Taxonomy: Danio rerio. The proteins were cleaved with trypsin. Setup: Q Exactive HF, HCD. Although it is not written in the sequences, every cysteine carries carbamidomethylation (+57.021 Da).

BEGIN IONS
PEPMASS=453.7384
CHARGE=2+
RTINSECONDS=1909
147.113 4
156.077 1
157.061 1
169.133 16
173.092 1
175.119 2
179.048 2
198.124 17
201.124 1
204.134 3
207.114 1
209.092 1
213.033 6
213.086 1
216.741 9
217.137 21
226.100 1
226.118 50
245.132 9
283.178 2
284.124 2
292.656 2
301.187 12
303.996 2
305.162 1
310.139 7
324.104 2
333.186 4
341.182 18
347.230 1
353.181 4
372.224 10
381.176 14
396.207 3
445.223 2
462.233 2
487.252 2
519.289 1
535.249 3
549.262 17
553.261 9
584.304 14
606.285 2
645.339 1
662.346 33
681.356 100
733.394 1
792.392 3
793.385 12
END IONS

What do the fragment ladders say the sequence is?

Taking the precursor at m/z 453.7384 with its charge of 2+, we get a neutral mass of 905.462 Da.

The y ions, taken from the C-terminus, build up from water plus a proton (19.018):
y1 175.119: +156.101 = R
y3 333.186: +158.067 = a gap that fits A + S, or G + T (order open)
y4 462.233: +129.047 = E
y5 549.262: +87.029 = S
y6 662.346: +113.084 = L/I
y7 793.385: +131.039 = M
Step from the last y ion to MH+: 113.08 = L/I

Partial sequence: LMLSE[158.067 Da]R. L = Leu or Ile.

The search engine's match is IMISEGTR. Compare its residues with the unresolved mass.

158.067: GT, 158.069 by calculation
The peptide's calculated mass is 905.464 Da.

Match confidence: 0.99
Marked peaks: 175.119 is y1 | 217.137 is a2 | 245.132 is b2 | 333.186 is y3 | 445.223 is precursor-NH3²⁺ | 462.233 is y4 | 549.262 is y5 | 662.346 is y6 | 793.385 is y7